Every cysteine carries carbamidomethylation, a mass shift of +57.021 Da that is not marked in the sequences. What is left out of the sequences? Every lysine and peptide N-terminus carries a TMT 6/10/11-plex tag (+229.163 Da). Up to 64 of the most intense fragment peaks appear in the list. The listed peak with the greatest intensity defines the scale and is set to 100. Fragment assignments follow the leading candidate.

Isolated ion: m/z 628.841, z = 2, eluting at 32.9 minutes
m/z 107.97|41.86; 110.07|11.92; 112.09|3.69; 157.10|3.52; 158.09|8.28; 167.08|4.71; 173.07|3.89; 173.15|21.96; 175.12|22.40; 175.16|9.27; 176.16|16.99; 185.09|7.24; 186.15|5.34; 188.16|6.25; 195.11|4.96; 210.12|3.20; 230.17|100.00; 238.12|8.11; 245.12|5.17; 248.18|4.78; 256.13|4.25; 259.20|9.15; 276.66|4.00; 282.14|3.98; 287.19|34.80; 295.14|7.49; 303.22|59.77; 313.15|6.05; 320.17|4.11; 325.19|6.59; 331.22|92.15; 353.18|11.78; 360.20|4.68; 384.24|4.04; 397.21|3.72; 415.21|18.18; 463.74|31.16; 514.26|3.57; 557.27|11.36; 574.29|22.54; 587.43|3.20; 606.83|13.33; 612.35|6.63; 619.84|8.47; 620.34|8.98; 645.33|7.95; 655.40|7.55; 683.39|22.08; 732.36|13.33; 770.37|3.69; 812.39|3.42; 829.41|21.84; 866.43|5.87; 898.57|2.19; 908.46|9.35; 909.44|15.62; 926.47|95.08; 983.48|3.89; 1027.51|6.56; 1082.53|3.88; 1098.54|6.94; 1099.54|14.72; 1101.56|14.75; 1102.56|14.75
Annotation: 175.12 y1 +R; 574.29 y5; 645.33 y6 +A; 732.36 y7 +S; 829.41 y8 +P; 415.21 y8^2+; 926.47 y9 +P; 463.74 y9^2+; 331.22 b1 +T; 612.35 b4 +PPS; 683.39 b5 +A; 158.09 y1-NH3; 245.12 y2-NH3; 557.27 y5-NH3; 812.39 y8-NH3; 908.46 y9-H2O; 909.44 y9-NH3; 303.22 a1; 655.40 a5; 619.84 prec-H2O^2+; 157.10 int PS-CO; 167.08 int PS-H2O; 185.09 int PS; 195.11 int PP; 238.12 int PSA-H2O; 256.13 int PSA; 282.14 int PPS; 295.14 int PSQ-H2O; 313.15 int PSQ; 353.18 int PPSA; 112.09 Imm-R-NH3; 230.17 cleaved tag; 620.34 prec-H2O^2+ isotope
Proposed sequence: TPPSAPSQSR
Match probability: 99%
Other contenders: none
PTMs: only the fixed ones
Explained intensity: 69%
From protein: Serine/arginine repetitive matrix protein 2 (Srrm2, Q8BTI8)
Species: Mus musculus
Order not fixed by the main ion series: P6-S9

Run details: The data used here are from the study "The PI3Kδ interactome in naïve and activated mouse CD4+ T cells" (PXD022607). Organism: Mus musculus. Experimental condition: material: CD4+ T cell blasts; extract: streptavidin affinity purification; mixed: p110δ-AviTag vs control pull-down, unstimulated vs TCR-stimulated. Peptides were produced with trypsin as the protease. Run on Q Exactive Plus, fragmented with HCD.